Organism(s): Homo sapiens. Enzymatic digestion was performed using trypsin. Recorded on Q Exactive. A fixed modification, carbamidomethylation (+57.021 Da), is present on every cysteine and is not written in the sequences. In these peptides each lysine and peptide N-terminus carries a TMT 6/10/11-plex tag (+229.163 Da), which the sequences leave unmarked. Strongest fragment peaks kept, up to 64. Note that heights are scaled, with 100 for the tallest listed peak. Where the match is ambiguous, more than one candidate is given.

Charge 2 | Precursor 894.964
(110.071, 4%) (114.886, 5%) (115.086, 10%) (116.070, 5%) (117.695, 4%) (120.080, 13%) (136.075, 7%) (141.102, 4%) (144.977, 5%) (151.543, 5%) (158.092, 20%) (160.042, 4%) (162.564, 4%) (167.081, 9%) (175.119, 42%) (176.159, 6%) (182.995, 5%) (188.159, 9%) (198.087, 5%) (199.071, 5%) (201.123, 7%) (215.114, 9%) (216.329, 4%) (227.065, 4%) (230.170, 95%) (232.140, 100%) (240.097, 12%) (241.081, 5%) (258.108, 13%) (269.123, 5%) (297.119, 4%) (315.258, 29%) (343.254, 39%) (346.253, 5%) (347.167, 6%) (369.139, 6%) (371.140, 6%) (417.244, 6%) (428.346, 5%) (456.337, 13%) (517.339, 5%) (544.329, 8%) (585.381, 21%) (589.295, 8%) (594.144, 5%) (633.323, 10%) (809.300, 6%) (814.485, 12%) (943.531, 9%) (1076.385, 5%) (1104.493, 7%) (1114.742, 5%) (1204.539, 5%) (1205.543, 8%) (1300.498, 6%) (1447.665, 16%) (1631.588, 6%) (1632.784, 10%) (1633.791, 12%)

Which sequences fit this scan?
LLETQEQEIEDGR, probability 99%

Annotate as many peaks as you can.
158.092 y1-NH3, 175.119 y1, 215.114 y2-NH3, 230.170 whole tag, 232.140 y2, 240.097 internal-QE-H2O, 258.108 internal-QE, 315.258 a1, 343.254 b1, 347.167 y3, 428.346 a2, 456.337 b2, 585.381 b3, 589.295 y5, 814.485 b5, 943.531 b6, 1204.539 y10

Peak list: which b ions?
b1, b2, b3, b5 and b6.

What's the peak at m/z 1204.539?
m/z 1204.539 = y10; the last 10 residues (TQEQEIEDGR), charge 1+.

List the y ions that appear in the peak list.
y1, y2, y3, y5 and y10.

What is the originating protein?
Kinesin-like protein KIF15 (KIF15, Q9NS87), residues 1155 to 1167.